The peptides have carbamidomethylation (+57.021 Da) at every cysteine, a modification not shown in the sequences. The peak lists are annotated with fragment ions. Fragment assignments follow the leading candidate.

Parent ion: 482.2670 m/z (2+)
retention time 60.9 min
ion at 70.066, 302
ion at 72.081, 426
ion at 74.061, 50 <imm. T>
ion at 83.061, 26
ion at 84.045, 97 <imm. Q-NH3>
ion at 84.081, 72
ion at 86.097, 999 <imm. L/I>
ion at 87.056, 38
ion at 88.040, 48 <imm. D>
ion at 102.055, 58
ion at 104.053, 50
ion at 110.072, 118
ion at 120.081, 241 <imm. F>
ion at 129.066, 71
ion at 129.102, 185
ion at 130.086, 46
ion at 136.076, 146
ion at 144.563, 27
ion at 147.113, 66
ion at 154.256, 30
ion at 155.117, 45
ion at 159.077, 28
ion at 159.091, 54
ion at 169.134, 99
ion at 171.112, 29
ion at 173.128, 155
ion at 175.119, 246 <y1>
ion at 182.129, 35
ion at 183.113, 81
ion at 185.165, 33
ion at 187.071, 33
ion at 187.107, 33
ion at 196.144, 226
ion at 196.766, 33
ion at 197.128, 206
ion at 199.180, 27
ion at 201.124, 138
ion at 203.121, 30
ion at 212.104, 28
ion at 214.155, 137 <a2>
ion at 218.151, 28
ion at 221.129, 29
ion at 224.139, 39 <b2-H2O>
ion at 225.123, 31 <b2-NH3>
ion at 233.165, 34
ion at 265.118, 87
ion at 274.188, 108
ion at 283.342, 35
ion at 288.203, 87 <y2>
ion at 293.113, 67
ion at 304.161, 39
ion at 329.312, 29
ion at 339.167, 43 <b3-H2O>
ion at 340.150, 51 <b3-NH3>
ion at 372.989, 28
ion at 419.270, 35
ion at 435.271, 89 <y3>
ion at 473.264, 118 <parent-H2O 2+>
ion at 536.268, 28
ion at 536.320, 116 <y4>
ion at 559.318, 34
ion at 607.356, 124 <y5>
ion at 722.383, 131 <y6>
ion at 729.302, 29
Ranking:
* QIDATFIR (99%)
PTMs: none | Molecular formula: C43H70N12O13 | Monoisotopic mass: 962.5185 Da | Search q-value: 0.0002

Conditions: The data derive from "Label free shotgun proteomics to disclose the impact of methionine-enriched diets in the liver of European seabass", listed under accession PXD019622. The sample material stems from Dicentrarchus labrax. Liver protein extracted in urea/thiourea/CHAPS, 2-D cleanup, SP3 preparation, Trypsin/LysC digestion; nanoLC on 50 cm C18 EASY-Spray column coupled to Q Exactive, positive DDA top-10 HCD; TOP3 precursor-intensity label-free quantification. The sample: material: liver; time: 85 days of feeding. Proteins were cut into peptides with trypsin. The instrument used was Q Exactive.